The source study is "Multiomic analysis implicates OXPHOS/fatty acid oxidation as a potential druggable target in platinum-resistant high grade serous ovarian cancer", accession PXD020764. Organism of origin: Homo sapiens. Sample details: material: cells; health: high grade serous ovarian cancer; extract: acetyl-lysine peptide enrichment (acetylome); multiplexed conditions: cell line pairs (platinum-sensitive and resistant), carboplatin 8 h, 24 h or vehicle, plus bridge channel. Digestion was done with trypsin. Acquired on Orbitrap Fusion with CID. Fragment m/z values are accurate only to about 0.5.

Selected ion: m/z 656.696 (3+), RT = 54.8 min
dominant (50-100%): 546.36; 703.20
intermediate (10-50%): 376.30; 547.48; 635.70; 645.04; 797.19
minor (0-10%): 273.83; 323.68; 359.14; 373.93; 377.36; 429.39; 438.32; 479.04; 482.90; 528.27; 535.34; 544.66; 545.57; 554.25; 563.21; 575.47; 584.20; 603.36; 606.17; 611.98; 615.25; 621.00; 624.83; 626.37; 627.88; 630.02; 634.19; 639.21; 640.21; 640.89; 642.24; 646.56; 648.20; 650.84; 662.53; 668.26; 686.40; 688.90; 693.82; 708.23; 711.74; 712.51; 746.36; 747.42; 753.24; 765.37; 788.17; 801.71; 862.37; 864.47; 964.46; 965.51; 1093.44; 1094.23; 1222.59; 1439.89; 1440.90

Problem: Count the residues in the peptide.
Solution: Length: 13 residues.

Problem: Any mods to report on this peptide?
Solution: Yes. Reportable: a TMT 6/10/11-plex tag on the N-terminus, acetylation on K12 and a TMT 6/10/11-plex tag on K13.

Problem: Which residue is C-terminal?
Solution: The residue is lysine (K).

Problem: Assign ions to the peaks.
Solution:
b11-H2O++	703.20
y2	546.36
b12++ or y12-H2O++	797.19
y1	376.30
b9++	611.98
b11++	711.74
b7	964.46
p-H2O+++	650.84
b4	615.25
y4++	373.93
y1 M+1	377.36
b10++	662.53
b7++	482.90
b5	686.40
y2++	273.83
b7 M+1	965.51
y2-H2O	528.27
b9	1222.59
y4	746.36
b8	1093.44

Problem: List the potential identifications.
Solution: [+229.1629]-QASVADYEETVK[+42.0106]K[+229.1629]
Match probability: 0.99
Other contenders: n/a

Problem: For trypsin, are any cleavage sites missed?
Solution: No.

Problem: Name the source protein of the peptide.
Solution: Alpha-aminoadipic semialdehyde dehydrogenase (ALDH7A1, P49419), residues 82 to 94.